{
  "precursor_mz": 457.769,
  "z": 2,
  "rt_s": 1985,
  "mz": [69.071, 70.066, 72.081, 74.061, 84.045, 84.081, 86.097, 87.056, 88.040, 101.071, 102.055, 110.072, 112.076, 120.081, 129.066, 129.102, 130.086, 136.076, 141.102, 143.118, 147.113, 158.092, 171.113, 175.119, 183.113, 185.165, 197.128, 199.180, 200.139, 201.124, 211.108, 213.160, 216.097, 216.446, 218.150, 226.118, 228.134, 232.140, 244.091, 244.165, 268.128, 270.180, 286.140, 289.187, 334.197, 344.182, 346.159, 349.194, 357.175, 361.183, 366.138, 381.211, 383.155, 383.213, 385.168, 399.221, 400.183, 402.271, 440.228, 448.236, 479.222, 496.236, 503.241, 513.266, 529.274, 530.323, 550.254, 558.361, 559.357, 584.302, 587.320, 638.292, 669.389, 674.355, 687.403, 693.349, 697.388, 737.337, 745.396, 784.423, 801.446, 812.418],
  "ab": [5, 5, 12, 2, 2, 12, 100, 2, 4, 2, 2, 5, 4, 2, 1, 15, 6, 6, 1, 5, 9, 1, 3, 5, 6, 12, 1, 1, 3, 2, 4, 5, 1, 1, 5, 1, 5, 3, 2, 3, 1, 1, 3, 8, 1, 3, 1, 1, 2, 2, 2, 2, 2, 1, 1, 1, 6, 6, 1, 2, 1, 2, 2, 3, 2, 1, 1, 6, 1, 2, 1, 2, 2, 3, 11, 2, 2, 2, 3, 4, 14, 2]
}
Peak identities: 86.097 is immonium L/I; 129.102 is y1-H2O; 801.446 is y8; 72.081 is immonium V; 84.081 is immonium K-NH3; 147.113 is y1; 402.271 is y4; 130.086 is y1-NH3; 558.361 is y6; 400.183 is int(QDGV); 143.118 is int(VA-CO); 228.134 is int(GVA); 218.150 is y2; 784.423 is y8-NH3; 88.040 is immonium D; 171.113 is int(VA); 513.266 is b5; 200.139 is y2-H2O; 584.302 is b6; 84.045 is immonium Q-NH3; 201.124 is y2-NH3; 357.175 is b3; 101.071 is immonium Q; 697.388 is b7; 244.091 is int(QD); 496.236 is b5-NH3; 669.389 is a7; 216.097 is int(QD-CO)
Sequence: LQDGVALAK, probability 0.70; or LNNELLAK, probability 0.30
The fragments do not clearly separate these candidates.

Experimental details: Organism(s): Segatella baroniae B14. Sample conditions: strain: B14; material: cells; medium: M2-B. The protease used was trypsin. Instrument used: Q Exactive HF. Fragmentation used: HCD.